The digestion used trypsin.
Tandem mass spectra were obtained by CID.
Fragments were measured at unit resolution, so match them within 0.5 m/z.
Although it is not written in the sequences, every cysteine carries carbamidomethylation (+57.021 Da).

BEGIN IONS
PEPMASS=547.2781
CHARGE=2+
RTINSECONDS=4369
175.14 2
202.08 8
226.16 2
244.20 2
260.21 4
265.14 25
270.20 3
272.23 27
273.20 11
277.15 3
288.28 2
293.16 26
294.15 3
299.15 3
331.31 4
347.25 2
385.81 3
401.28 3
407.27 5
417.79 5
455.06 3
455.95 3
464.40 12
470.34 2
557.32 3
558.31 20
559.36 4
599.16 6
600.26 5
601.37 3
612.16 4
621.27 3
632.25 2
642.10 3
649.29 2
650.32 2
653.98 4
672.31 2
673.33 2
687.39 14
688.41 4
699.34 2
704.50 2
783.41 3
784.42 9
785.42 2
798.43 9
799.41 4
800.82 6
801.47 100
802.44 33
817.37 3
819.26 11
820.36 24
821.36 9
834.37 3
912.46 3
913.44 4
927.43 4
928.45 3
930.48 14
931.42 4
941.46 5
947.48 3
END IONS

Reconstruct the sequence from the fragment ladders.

Given a precursor m/z of 547.2781 and a charge of 2+, the neutral mass equals 1092.542 Da.

y series, read from the C-terminus, beginning at water plus a proton (19.018):
y2 260.21: +241.19 = a gap consistent with K/Q + L/I
y3 331.31: +71.10 = A
y5 558.31: +227.00 = a gap consistent with A + R, or K/Q + V, or L/I + N
y6 687.39: +129.08 = E
y7 801.47: +114.08 = N
y8 930.48: +129.01 = E
Remainder from the last y ion to MH+: 163.07 = Y

From the N-terminus, the b series, with one proton (1.007) as its origin:
b2 293.16: +292.15 = a gap consistent with E + Y
b3 407.27: +114.11 = N
b5 649.29: +242.02 = a gap consistent with E + L/I, or K/Q + N
b7 834.37: +185.08 = a gap consistent with A + N, or G + K/Q
b8 947.48: +113.11 = L/I
From the last b ion to the whole peptide (MH+, less water): 128.06 = K/Q

b 649.29 plus y 558.31 differs from the neutral mass plus two protons by 113.04 = L/I
b 649.29 plus y 331.31 differs from the neutral mass plus two protons by 113.96 = N

Answer: the peptide is YENELNALK, with calculated mass 1092.545 Da. These steps cannot tell L from I or K from Q.

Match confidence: 99%
Labelled peaks: y2 = 260.21, y3 = 331.31, y5 = 558.31, y6 = 687.39, y7 = 801.47, y7^2 = 401.28, y8 = 930.48, b2 = 293.16, b3 = 407.27, b5 = 649.29, b7 = 834.37, b8 = 947.48, y7-18 = 783.41, y7-17 = 784.42, y8-18 = 912.46, y8-17 = 913.44, b5-17 = 632.25, b7-17 = 817.37, a2 = 265.14, a5 = 621.27, y5+i = 559.36, y6+i = 688.41, y7-17+i = 785.42, y7+i = 802.44, y8+i = 931.42